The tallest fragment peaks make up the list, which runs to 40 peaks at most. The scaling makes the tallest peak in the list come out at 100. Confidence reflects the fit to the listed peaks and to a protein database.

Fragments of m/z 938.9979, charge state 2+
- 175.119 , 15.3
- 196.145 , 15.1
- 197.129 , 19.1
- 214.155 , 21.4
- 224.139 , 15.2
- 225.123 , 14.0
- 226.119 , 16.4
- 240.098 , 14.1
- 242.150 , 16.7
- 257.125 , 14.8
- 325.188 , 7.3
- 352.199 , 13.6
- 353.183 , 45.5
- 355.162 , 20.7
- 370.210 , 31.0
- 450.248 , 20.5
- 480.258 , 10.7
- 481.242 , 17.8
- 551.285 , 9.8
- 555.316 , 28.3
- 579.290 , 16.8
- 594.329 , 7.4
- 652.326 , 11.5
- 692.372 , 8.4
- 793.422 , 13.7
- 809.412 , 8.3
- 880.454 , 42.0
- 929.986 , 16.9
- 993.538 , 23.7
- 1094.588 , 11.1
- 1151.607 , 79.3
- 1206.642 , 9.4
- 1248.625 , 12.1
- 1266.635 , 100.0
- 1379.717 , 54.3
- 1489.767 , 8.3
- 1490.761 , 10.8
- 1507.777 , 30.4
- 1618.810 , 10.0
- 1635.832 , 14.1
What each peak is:
175.119,y1
214.155,a2
224.139,b2-18
225.123,b2-17
242.150,b2
257.125,internal QQ
352.199,b3-18
353.183,b3-17
370.210,b3
450.248,y3
480.258,b4-18
481.242,b4-17
579.290,y4
594.329,b5-17
692.372,y5
793.422,y6
809.412,y14-18(2+)
880.454,y7
929.986,precursor-18(2+)
993.538,y8
1094.588,y9
1151.607,y10
1248.625,y11-18
1266.635,y11
1379.717,y12
1489.767,y13-18
1490.761,y13-17
1507.777,y13
1618.810,y14-17
1635.832,y14
Plausible peptides: {"QLQQIDGTLSTIEFQR": "confident, 99%"}
Chemical formula: C81H133N23O28
Monoisotopic mass: 1875.9690 Da
Error: +6.5 ppm
Precursor neutral mass: 1875.981 Da

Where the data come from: Conditions of this sample: organism: Pseudodiploria clivosa; material: coral nubbin (tissue with skeleton). Proteolytic enzyme: trypsin. Data acquired on Orbitrap Fusion Lumos.